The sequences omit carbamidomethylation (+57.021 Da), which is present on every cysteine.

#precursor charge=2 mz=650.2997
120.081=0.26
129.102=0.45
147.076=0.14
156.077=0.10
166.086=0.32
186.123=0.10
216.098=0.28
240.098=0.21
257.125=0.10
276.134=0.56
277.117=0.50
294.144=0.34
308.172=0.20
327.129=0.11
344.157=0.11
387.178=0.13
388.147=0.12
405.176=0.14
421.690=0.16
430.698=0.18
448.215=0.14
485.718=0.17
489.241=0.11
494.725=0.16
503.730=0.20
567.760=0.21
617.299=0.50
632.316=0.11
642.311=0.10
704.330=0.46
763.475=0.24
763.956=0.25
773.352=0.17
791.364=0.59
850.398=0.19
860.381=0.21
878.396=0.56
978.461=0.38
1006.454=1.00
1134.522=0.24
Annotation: y1 (166.086), y2 (294.144), b5 (489.241), b6 (617.299), b7 (704.330), b8 (791.364), b9 (878.396), b10 (1006.454), b10(2+) (503.730), b11 (1134.522), b11(2+) (567.760), y2-H2O (276.134), y2-NH3 (277.117), y3-NH3 (405.176), b7-NH3(2+) (344.157), b8-H2O (773.352), b8-H2O(2+) (387.178), b9-H2O (860.381), b9-H2O(2+) (430.698), b10-H2O(2+) (494.725), a9 (850.398), a10 (978.461), int. SQ (216.098), int. QQ (257.125), F immonium (120.081)
Potential peptides:
- TGRSSQSSSQQF (99%)
PTMs: none
Chemical formula: C51H82N18O22
Calculated monoisotopic mass: 1298.5851 Da
Mass error: -0.2 ppm
Matched intensity: 75%
Bonds covered: 7 of 11
Protein: Probable ATP-dependent RNA helicase DDX17 (DDX17, Q92841)
Taxon: Homo sapiens
Measured neutral mass: 1298.585 Da

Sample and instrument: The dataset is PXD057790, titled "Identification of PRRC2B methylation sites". Organism of origin: Homo sapiens. Sample conditions: strain: HEK 293T; extract: chymotrypsin digest. Digestion: chymotrypsin. These are HCD spectra acquired on Q Exactive.